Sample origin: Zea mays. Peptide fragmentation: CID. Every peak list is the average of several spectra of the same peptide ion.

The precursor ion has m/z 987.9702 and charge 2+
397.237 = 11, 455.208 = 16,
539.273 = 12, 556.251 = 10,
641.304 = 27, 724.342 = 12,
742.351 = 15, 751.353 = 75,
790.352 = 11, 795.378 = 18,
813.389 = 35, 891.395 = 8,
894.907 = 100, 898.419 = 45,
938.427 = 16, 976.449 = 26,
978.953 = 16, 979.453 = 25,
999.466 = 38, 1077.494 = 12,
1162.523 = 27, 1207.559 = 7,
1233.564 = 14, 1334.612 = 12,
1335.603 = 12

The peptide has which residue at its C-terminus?
It is lysine (K).

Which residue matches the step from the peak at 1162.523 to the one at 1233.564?
gap=71.041; residue=alanine (A); residue mass=71.037

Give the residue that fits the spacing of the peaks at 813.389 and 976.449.
The peaks are 163.060 apart, matching tyrosine (Y) with residue mass 163.063.

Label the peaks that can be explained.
{"539.273": "y5", "751.353": "y7", "898.419": "y8", "999.466": "y9", "1162.523": "y10", "1233.564": "y11", "1334.612": "y12", "894.907": "y16(2+)", "938.427": "y17(2+)", "397.237": "b4", "641.304": "b6", "742.351": "b7", "813.389": "b8", "976.449": "b9", "1077.494": "b10", "724.342": "b7-H2O", "795.378": "b8-H2O", "978.953": "prec-H2O(2+)", "979.453": "prec-NH3(2+)", "455.208": "internal-PIDE", "556.251": "internal-PIDET", "1335.603": "y12+i"}

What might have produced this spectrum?
VSPIDETAYTFPDGATYK
Probability correct: 0.99

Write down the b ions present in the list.
b4, b6, b7, b8, b9 and b10.